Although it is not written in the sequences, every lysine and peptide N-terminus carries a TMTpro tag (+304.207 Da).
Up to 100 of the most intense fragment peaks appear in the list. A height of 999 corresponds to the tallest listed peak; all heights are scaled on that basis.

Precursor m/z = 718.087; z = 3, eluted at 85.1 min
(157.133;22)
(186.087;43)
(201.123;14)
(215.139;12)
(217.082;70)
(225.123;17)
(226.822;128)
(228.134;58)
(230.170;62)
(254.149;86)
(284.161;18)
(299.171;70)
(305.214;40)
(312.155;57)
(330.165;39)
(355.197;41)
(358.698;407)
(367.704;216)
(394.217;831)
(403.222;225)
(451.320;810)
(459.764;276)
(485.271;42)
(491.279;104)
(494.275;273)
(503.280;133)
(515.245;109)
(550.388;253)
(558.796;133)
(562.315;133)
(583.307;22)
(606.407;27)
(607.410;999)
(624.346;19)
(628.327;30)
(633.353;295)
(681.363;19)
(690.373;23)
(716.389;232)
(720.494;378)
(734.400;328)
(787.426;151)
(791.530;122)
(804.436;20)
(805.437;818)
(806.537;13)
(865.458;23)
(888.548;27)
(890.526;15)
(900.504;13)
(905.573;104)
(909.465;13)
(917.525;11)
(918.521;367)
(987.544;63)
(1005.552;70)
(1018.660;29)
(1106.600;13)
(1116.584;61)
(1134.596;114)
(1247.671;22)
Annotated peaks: y1 +K 451.320; y2 +V 550.388; y3 +G 607.410; y4 +L 720.494; y5 +A 791.530; y6 +N 905.573; y7 +L 1018.660; b2 +AD 491.279; b3 +A 562.315; b4 +A 633.353; b5 +T 734.400; b6 +A 805.437; b7 +I 918.521; b8 +S 1005.552; b9 +E 1134.596; b10 +L 1247.671; y6-17 888.548; b5-18 716.389; b6-18 787.426; b7-18 900.504; b8-18 987.544; b9-18 1116.584; a7 890.526; a9 1106.600; int NA 186.087; int IS 201.123; int SE 217.082; int LN 228.134; int LNA 299.171; int ISE-18 312.155; int ISE 330.165; tag ion 305.214
Call: ADAATAISELNALGVK
P(correct): 99%
PTMs: only the fixed ones
Elemental formula: C82[13C]14H164N20[15N]4O30
Calculated monoisotopic mass: 2151.2396 Da
Matched intensity: 65%
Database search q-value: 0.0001
Precursor neutral mass: 2151.239 Da
Order not shown by the fragments: A1-D2

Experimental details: Proteins were cut into peptides with trypsin. Spectra were acquired on Orbitrap Fusion Lumos.